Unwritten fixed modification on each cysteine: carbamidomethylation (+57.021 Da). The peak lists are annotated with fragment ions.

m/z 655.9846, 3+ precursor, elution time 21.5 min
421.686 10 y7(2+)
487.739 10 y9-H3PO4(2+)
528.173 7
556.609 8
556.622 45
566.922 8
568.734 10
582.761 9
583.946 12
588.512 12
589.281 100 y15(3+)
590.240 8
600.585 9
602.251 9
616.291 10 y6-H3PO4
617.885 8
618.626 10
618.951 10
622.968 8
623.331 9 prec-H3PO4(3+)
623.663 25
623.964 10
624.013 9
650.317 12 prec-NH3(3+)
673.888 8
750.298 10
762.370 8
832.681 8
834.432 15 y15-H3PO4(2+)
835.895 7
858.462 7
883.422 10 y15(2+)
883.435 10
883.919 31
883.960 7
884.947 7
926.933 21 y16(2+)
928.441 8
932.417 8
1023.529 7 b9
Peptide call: ISPPIKEEETKGDS(+79.97)VEK
Match confidence: 80%
Next best: ISPPIKEEET(+79.97)KGDSVEK, probability 5%
The doubt is over which residue is modified.
Protein match: Zinc finger CCCH domain-containing protein 14 (ZC3H14, Q6PJT7); Protein positions: 408-424

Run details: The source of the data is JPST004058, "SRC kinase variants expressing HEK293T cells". Biological source: Homo sapiens. Sample details: strain: HEK293T; material: cell lysate; extract: TiO2 phosphopeptide enrichment; genotype: GFP only (control). Proteolytic enzyme: trypsin.